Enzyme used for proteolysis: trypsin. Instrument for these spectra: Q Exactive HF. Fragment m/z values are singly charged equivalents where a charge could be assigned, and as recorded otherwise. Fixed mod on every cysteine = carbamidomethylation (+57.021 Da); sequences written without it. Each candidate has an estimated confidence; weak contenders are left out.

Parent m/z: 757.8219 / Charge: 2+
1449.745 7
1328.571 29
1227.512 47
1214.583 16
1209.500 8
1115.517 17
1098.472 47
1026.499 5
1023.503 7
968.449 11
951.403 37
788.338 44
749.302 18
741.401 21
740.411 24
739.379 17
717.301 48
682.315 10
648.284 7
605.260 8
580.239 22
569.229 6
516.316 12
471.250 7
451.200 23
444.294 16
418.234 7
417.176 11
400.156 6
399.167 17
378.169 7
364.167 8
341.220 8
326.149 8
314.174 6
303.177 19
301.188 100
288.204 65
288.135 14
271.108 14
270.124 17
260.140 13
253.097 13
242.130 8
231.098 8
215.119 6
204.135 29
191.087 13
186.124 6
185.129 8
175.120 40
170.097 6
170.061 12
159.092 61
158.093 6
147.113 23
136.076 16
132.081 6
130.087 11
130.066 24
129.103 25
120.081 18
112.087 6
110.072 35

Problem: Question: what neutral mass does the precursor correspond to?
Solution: First m/z − 1.00728, then × 2: 1513.629 Da.

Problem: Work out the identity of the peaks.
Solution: 147.113: y1; 204.135: y2; 364.167: y3; 451.200: y4; 580.239: y5; 717.301: y6; 788.338: y7; 951.403: y8; 1098.472: y9; 1227.512: y10; 1328.571: y11; 288.135: b2; 417.176: b3; 129.103: y1-H2O; 130.087: y1-NH3; 186.124: y2-H2O; 1209.500: y10-H2O; 605.260: y10-H2O++; 270.124: b2-H2O; 399.167: b3-H2O; 260.140: a2; 231.098: int(TE); 378.169: int(TEF); 110.072: Imm-H; 120.081: Imm-F; 136.076: Imm-Y; 159.092: Imm-W

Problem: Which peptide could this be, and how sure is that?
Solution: WTEFYAHESCGK (confidence 99%)